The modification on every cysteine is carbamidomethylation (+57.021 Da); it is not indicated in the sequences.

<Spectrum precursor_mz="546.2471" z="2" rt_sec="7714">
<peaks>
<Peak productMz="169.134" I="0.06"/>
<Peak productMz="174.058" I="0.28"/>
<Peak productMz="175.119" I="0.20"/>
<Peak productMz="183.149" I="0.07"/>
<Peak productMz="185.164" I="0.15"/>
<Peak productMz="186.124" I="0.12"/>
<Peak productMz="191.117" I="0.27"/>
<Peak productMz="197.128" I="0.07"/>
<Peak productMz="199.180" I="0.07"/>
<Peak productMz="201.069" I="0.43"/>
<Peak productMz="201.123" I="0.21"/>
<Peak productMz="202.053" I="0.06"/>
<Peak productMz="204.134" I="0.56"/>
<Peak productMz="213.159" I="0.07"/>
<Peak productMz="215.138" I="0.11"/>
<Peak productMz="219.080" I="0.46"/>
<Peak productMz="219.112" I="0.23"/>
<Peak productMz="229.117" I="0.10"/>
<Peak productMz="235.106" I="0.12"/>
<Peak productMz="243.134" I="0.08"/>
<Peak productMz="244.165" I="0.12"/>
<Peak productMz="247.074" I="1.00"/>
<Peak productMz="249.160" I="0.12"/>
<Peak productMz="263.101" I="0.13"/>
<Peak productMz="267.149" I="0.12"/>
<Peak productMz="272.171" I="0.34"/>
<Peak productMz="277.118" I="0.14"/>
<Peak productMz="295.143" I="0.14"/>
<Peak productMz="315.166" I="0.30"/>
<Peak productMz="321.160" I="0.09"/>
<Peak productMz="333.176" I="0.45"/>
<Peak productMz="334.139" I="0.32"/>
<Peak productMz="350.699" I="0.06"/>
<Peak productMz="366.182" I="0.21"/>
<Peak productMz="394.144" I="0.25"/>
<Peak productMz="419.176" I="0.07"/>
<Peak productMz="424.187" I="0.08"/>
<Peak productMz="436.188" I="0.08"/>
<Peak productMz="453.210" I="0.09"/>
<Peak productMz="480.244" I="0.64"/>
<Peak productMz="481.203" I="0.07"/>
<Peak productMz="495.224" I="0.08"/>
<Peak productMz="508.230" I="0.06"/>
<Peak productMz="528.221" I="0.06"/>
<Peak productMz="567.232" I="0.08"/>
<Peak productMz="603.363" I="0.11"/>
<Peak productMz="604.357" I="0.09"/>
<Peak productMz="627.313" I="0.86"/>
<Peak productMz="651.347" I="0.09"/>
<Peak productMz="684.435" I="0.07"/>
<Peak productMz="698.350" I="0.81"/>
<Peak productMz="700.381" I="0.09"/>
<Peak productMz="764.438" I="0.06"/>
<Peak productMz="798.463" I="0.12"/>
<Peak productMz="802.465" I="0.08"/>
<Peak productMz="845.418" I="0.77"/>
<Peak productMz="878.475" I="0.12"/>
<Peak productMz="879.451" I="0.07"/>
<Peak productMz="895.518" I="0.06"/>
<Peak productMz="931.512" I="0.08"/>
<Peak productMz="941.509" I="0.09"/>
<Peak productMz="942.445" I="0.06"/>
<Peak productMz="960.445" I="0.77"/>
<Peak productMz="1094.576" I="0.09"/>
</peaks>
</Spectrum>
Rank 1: MDFAFFEGK
Confidence in the match: 99%
Runners-up: none in contention
Elemental formula: C52H70N10O14S; Monoisotopic mass: 1090.4794 Da; Error: +0.3 ppm; Backbone bonds with an ion: 7 of 8; Protein: Probable branched-chain-amino-acid aminotransferase (ilvE, O67733); Residues: 7-15; Precursor neutral mass: 1090.480 Da; Specificity: one end was not made by the enzyme; Residues whose order the peaks leave open: G8-K9
Peak assignments: {"y2": 204.134, "y3": 333.176, "y4": 480.244, "y5": 627.313, "y6": 698.350, "y7": 845.418, "y8": 960.445, "b2": 247.074, "b3": 394.144, "y2-H2O": 186.124, "y3-H2O": 315.166, "a2": 219.080, "internal FA-CO": 191.117, "internal FA": 219.112, "internal DF-CO": 235.106, "internal DF": 263.101, "internal FF-CO": 267.149, "internal FE": 277.118, "internal FF": 295.143, "internal DFA": 334.139, "internal FAF": 366.182, "internal FFE": 424.187, "internal AFFE": 495.224}

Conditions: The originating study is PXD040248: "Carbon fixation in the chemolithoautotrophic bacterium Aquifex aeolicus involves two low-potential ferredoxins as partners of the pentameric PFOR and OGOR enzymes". The biological source of the sample is Aquifex aeolicus. Sample details: strain: VF5; material: cells; medium: SME mineral medium with thiosulfate under H2/CO2; time: late exponential phase; extract: total protein extract (5% SDS), S-Trap digestion. Protease for the digest: trypsin. Setup: Q Exactive, HCD.